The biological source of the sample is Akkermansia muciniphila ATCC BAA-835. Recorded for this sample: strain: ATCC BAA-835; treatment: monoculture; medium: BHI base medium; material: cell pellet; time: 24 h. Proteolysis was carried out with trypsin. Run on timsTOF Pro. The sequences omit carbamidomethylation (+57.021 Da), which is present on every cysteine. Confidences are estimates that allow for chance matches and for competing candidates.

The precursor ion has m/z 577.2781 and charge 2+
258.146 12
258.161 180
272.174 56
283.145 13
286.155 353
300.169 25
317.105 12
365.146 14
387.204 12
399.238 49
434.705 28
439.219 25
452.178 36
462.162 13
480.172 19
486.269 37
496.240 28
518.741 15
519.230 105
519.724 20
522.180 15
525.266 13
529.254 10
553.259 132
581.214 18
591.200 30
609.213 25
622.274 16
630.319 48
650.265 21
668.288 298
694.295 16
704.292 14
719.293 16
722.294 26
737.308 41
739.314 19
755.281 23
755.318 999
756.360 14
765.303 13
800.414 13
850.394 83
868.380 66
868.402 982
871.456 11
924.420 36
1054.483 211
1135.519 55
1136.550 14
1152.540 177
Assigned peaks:
755.318  y7
868.402  y8
286.155  b2
668.288  y6
1054.483  y9
258.161  a2
553.259  y5
519.230  y9-NH3^2
850.394  y8-H2O
272.174  WI-CO internal
399.238  b3
737.308  y7-H2O
486.269  b4
496.240  y4
434.705  y8^2
300.169  WI internal
439.219  y3
518.741  y9-H2O^2
258.146  y2-H2O
387.204  WIS internal
Interpretation: VWISN(deam)GGYEK 0.99
Chemical formula: C53H76N12O17
Monoisotopic mass: 1152.5451 Da
Error: -3.0 ppm
Explained intensity: 81%
Cleavages seen: 7 of 9
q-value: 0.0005
Organism: Akkermansia muciniphila
Observed mass: 1152.542 Da